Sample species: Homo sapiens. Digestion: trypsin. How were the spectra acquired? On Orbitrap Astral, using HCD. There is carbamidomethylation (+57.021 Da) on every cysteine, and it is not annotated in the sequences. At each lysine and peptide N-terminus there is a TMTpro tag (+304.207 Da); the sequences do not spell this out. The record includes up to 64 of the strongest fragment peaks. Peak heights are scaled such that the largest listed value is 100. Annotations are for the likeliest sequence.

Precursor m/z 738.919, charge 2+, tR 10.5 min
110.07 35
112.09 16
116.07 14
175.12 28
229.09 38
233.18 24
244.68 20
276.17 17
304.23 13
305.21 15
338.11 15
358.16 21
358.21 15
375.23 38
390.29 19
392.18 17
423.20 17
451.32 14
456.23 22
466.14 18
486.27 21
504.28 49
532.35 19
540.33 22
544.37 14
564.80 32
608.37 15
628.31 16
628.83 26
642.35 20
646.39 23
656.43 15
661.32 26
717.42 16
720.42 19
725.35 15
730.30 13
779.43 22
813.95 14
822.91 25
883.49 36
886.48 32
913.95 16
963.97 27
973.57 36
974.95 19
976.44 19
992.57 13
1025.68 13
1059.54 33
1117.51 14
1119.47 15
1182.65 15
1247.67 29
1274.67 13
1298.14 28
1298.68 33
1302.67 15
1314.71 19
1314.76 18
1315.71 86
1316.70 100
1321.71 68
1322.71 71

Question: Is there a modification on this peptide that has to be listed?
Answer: The answer is no.

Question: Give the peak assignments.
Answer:
112.09	imm R-17
175.12	y(1)
305.21	tag ion
358.21	y(3)-17
375.23	y(3)
486.27	y(4)-18
504.28	y(4)
532.35	b(2)
646.39	b(3)
973.57	b(6)
1059.54	y(9)

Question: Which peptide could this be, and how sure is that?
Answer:
1. LNNVLDELSR (confidence 0.99)